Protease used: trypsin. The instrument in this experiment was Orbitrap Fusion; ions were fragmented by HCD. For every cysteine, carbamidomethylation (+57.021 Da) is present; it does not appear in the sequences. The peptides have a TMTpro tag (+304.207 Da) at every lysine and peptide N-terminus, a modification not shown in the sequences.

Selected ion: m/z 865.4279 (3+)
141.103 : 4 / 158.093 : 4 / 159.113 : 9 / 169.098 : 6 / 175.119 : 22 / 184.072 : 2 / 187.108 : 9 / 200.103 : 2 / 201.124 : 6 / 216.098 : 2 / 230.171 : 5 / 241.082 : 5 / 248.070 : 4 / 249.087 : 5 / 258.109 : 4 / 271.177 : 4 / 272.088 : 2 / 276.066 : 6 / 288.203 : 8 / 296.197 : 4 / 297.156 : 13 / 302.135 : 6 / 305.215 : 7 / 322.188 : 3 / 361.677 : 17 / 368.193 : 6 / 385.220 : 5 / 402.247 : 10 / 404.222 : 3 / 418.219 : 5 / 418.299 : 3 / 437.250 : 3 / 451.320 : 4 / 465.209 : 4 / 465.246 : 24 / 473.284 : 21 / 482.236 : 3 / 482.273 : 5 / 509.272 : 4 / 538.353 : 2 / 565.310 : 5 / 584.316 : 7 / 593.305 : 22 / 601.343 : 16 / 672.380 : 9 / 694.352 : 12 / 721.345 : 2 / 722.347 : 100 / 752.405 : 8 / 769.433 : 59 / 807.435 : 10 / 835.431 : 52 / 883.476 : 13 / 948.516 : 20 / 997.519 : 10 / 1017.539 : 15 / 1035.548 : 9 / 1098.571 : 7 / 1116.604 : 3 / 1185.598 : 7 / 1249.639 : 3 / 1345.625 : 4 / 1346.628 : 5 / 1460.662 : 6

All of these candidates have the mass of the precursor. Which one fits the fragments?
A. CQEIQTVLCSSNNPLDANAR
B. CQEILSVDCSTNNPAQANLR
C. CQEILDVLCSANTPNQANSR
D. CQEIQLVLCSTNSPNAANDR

(B)

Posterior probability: 99%
Fragment matches: 141.103 [internal-PA-CO], 158.093 [y1-NH3], 159.113 [internal-SV-CO], 169.098 [internal-PA], 175.119 [y1], 187.108 [internal-SV], 200.103 [internal-AQ], 201.124 [internal-LS], 216.098 [internal-TN], 248.070 [internal-CS], 258.109 [internal-QE], 271.177 [y2-NH3], 276.066 [internal-DC], 288.203 [y2], 297.156 [internal-PAQ], 302.135 [internal-SVD], 305.215 [tag ion], 368.193 [internal-PAQA], 385.220 [y7(2+)], 402.247 [y3], 437.250 [a1], 465.246 [b1], 473.284 [y4], 482.236 [internal-PAQAN], 565.310 [a2], 584.316 [y5-NH3], 593.305 [b2], 601.343 [y5], 672.380 [y6], 694.352 [a3], 722.347 [b3], 752.405 [y7-NH3], 769.433 [y7], 807.435 [a4], 835.431 [b4], 883.476 [y8], 948.516 [b5], 997.519 [y9], 1017.539 [b6-H2O], 1035.548 [b6], 1098.571 [y10], 1116.604 [b7-H2O], 1185.598 [y11], 1249.639 [b8], 1345.625 [y12], 1346.628 [y12 M+1], 1460.662 [y13]